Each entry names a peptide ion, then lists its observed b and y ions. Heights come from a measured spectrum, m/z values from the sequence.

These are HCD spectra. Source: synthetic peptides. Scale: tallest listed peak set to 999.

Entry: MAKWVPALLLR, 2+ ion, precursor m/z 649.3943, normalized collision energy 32
-----
175.119  60 "y1"
203.085  30 "b2"
288.203  10 "y2"
331.180  100 "b3"
401.287  10 "y3"
517.259  230 "b4"
548.355  100 "y9(2+)"
583.874  10 "y10(2+)"
585.408  20 "y5"
616.328  140 "b5"
682.461  999 "y6"
781.529  430 "y7"
967.609  579 "y8"
1095.704  50 "y9"
1166.741  20 "y10"
-----

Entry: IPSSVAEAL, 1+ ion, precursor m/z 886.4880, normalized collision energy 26
-----
203.139  20 "y2"
211.144  90 "b2"
298.176  40 "b3"
332.182  20 "y3"
385.208  170 "b4"
403.219  30 "y4"
484.277  559 "b5"
502.287  20 "y5"
555.314  539 "b6"
589.319  40 "y6"
676.351  20 "y7"
684.356  939 "b7"
755.393  999 "b8"
773.404  360 "y8"
-----

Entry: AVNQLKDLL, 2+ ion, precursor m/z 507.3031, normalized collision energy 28
-----
132.102  969 "y1"
171.113  939 "b2"
245.186  140 "y2"
285.156  220 "b3"
360.213  20 "y3"
365.229  40 "y6(2+)"
385.214  230 "b7(2+)"
413.214  180 "b4"
422.250  340 "y7(2+)"
441.756  20 "b8(2+)"
471.785  50 "y8(2+)"
488.308  649 "y4"
526.298  180 "b5"
601.392  719 "y5"
654.393  30 "b6"
729.451  220 "y6"
769.420  829 "b7"
843.493  999 "y7"
882.504  519 "b8"
942.562  30 "y8"
-----

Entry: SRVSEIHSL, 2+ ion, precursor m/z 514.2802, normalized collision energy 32
-----
110.071  819 "imm. H"
132.102  30 "y1"
219.134  130 "y2"
244.140  20 "b2"
356.193  130 "y3"
405.217  509 "b7(2+)"
430.241  20 "b4"
448.733  360 "b8(2+)"
469.277  30 "y4"
559.283  619 "b5"
672.367  999 "b6"
685.352  10 "y6"
784.420  10 "y7"
809.426  110 "b7"
-----

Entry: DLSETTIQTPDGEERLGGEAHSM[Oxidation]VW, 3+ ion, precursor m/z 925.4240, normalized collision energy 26
-----
205.097  40 "y1"
229.118  300 "b2"
304.166  50 "y2"
316.150  160 "b3"
445.193  60 "b4"
451.201  20 "y3"
538.233  30 "y4"
546.241  140 "b5"
647.288  110 "b6"
675.292  50 "y5"
746.329  50 "y6"
760.372  70 "b7"
787.357  190 "y14(2+)"
888.431  30 "b8"
893.397  999 "y16(2+)"
943.921  919 "y17(2+)"
1007.950  829 "y18(2+)"
1064.492  529 "y19(2+)"
1115.016  480 "y20(2+)"
1165.540  420 "y21(2+)"
1230.061  110 "y22(2+)"
1273.577  170 "y23(2+)"
-----

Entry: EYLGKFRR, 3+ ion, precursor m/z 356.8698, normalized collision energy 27
-----
175.119  70 "y1"
239.648  30 "y3(2+)"
303.695  40 "y4(2+)"
332.206  999 "y5(2+)"
388.748  839 "y6(2+)"
470.280  90 "y7(2+)"
478.288  20 "y3"
663.405  10 "y5"
-----

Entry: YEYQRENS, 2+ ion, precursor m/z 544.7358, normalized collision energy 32
-----
106.050  10 "y1"
220.093  20 "y2"
293.113  280 "b2"
398.683  20 "y6(2+)"
505.237  110 "y4"
633.295  190 "y5"
740.336  20 "b5"
796.358  999 "y6"
869.379  20 "b6"
925.401  330 "y7"
983.422  20 "b7"
-----

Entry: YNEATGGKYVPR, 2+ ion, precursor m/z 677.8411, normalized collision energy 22
-----
272.172  619 "y2"
278.114  470 "b2"
371.240  170 "y3"
407.156  500 "b3"
474.767  340 "y9(2+)"
478.193  250 "b4"
534.303  240 "y4"
539.288  639 "y10(2+)"
579.241  130 "b5"
596.309  430 "y11(2+)"
719.420  110 "y6"
776.441  779 "y7"
821.379  120 "b8"
877.489  999 "y8"
948.526  599 "y9"
984.442  100 "b9"
1077.569  370 "y10"
1083.510  569 "b10"
-----

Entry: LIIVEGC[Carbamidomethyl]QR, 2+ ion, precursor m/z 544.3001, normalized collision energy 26
-----
175.119  20 "y1"
227.175  769 "b2"
303.178  10 "y2"
340.259  270 "b3"
374.674  30 "y6(2+)"
431.216  170 "y7(2+)"
439.328  50 "b4"
463.208  30 "y3"
487.758  20 "y8(2+)"
520.230  340 "y4"
568.370  20 "b5"
649.272  659 "y5"
748.341  709 "y6"
861.425  999 "y7"
974.509  30 "y8"
-----

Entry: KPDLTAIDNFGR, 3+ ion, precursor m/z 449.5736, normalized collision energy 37
-----
175.119  320 "y1"
226.155  170 "b2"
232.140  430 "y2"
341.182  160 "b3"
379.209  440 "y3"
454.266  170 "b4"
493.252  849 "y4"
555.314  190 "b5"
608.279  999 "y5"
626.351  899 "b6"
721.363  120 "y6"
739.435  60 "b7"
792.400  40 "y7"
854.462  40 "b8"
-----

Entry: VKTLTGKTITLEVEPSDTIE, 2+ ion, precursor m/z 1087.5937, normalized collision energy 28
-----
148.060  20 "y1"
228.171  90 "b2"
261.145  60 "y2"
329.218  40 "b3"
362.192  10 "y3"
442.302  30 "b4"
477.219  20 "y4"
543.350  40 "b5"
600.372  20 "b6"
643.390  50 "b12(2+)"
661.304  999 "y6"
692.924  70 "b13(2+)"
728.466  100 "b7"
757.445  160 "b14(2+)"
790.346  160 "y7"
805.972  40 "b15(2+)"
829.514  50 "b8"
849.488  20 "b16(2+)"
889.415  30 "y8"
907.001  120 "b17(2+)"
942.598  160 "b9"
957.525  200 "b18(2+)"
1014.067  120 "b19(2+)"
1018.458  40 "y9"
1038.060  10 "y19(2+)"
1043.646  80 "b10"
1131.542  20 "y10"
1156.730  200 "b11"
1232.589  20 "y11"
1285.773  170 "b12"
1384.841  290 "b13"
1513.884  709 "b14"
1631.837  30 "y15"
1697.968  10 "b16"
1732.885  20 "y16"
1812.995  20 "b17"
1947.017  10 "y18"
-----

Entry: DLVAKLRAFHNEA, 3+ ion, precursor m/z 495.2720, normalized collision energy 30
-----
219.098  10 "y2"
229.118  509 "b2"
328.187  70 "b3"
333.140  80 "y3"
398.756  40 "b7(2+)"
470.199  50 "y4"
479.249  30 "y8(2+)"
543.296  150 "y9(2+)"
576.338  200 "b10(2+)"
578.815  689 "y10(2+)"
628.349  999 "y11(2+)"
633.359  110 "b11(2+)"
684.891  20 "y12(2+)"
688.305  10 "y6"
697.881  30 "b12(2+)"
844.406  10 "y7"
957.490  30 "y8"
1085.585  10 "y9"
-----